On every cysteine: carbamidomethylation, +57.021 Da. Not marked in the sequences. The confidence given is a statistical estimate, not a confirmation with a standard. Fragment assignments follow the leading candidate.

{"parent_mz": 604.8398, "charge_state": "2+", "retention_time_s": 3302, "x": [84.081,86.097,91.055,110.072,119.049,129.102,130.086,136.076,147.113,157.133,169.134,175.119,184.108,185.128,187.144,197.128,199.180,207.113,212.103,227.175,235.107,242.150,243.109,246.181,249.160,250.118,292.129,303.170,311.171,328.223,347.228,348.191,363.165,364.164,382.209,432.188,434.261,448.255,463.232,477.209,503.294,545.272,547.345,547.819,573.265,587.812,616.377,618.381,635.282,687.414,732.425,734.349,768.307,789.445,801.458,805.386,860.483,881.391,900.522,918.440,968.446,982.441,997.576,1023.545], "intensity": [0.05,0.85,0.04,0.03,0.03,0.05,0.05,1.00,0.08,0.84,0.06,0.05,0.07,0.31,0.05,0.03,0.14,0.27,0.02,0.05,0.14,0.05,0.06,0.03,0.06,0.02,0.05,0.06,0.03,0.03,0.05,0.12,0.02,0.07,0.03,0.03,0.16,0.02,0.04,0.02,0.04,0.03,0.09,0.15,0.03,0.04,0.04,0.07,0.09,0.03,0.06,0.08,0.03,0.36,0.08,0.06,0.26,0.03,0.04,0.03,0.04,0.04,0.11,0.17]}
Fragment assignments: immonium K-NH3 (84.081); immonium L/I (86.097); y1-H2O (129.102); y1-NH3 (130.086); immonium Y (136.076); y1 (147.113); a2 (157.133); b2 (185.128); internal YA-CO (207.113); internal YA (235.107); internal AGN (243.109); y2 (246.181); internal YAG (292.129); y3 (347.228); b3 (348.191); y4 (434.261); y5 (547.345); b6-NH3 (573.265); y6 (618.381); y7 (732.425); y8 (789.445); y9 (860.483); y10 (1023.545)
Candidates, best first:
  AIYAGNALSTVK with an M+1 precursor (0.90)
Formula: C54H90N14O17; Monoisotopic mass: 1206.6608 Da; Intensity explained: 72%; Cleavages seen: 10 of 11; Stretches of unproven order: A1-I2
Probably co-isolated: LITLEDEM[+15.9949]TK [z=2] - b2 (227.175); b3 (328.223); y6 (768.307); y7 (881.391); y8 (982.441)

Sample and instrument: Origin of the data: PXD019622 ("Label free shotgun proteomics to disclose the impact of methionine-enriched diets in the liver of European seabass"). The sample is from Dicentrarchus labrax. The sample: material: liver; time: 85 days of feeding. Enzyme used for proteolysis: trypsin. Which instrument? Q Exactive.